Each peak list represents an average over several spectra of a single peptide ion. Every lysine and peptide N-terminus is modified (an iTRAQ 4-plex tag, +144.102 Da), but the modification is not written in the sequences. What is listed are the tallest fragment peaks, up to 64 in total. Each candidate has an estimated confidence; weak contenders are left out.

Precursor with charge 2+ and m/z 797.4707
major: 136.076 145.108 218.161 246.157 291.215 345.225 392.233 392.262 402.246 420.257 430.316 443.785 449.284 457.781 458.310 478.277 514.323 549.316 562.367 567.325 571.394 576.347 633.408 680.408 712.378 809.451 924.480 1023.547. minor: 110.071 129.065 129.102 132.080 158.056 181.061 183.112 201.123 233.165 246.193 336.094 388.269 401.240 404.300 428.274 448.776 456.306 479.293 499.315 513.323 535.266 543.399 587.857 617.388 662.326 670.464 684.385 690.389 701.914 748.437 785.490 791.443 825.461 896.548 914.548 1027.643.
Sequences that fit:
#1 TVLLVDELFEK | very strong
PTMs: only the fixed ones | Elemental formula: C69[13C]6H124N14[15N]2O21 | Monoisotopic mass: 1592.9269 Da | Backbone bonds with an ion: 10 of 10 | Order taken from the database: none
Peak assignments: [(145.108, "whole tag"), (218.161, "a1"), (246.157, "b1"), (291.215, "y1"), (345.225, "b2"), (402.246, "y2-H2O"), (420.257, "y2"), (430.316, "a3"), (458.310, "b3"), (543.399, "a4"), (549.316, "y3-H2O"), (567.325, "y3"), (571.394, "b4"), (670.464, "b5"), (680.408, "y4"), (785.490, "b6"), (791.443, "y5-H2O"), (809.451, "y5"), (924.480, "y6"), (1023.547, "y7")]

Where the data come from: Taxonomy: Plasmodium falciparum. Fragmentation was carried out by HCD.